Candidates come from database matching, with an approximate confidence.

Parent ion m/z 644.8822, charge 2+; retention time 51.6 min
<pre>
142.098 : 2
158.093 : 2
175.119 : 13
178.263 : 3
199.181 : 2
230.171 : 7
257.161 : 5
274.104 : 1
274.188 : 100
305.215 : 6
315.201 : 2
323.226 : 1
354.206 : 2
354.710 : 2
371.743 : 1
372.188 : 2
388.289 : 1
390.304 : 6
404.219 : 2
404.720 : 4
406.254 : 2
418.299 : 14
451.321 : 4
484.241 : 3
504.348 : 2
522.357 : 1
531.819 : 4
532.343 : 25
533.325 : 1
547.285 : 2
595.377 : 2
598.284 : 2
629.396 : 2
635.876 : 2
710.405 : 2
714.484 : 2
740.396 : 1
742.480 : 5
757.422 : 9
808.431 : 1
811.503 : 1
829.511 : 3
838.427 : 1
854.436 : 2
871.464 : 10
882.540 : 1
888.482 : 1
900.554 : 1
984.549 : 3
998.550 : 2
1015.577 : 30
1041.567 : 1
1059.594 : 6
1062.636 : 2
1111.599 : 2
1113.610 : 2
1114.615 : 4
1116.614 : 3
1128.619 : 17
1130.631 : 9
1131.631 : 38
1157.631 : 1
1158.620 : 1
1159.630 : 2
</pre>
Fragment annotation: y1 +R = 175.12; y2 +V = 274.19; y5 +SAD = 547.29; y7 +PL = 757.42; y8 +N = 871.46; b1 +(+304.21)-L = 418.30; b2 +N = 532.34; b3 +P = 629.40; b4 +L = 742.48; b5 +S = 829.51; b6 +A = 900.55; b7 +D = 1015.58; y1-NH3 = 158.09; y2-NH3 = 257.16; y3-NH3 = 372.19; y7-NH3 = 740.40; y8-NH3 = 854.44; b5-H2O = 811.50; b6-H2O = 882.54; b7-NH3 = 998.55; a1 = 390.30; a2 = 504.35; a4 = 714.48; precursor-H2O 2+ = 635.88; int. SAD = 274.10; int. PLSAD = 484.24; intact tag = 305.22
Rank 1: (+304.21)-LNPLSADVR (very high, 99%)
Mods: a TMTpro tag on the N-terminus
Calculated monoisotopic mass: 1287.7471 Da
Explained intensity: 64%
Bonds covered: 8 of 8
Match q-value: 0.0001
Protein: Leucine-rich repeat-containing protein 20 (Lrrc20, Q8CI70)
Position in protein: 153-161
Organism: Mus musculus

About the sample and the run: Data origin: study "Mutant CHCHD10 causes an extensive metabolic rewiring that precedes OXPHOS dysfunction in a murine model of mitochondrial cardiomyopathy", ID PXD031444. Taxonomy: Mus musculus. Cleaved with trypsin. Fragment spectra were generated by HCD and measured on Orbitrap Fusion Lumos.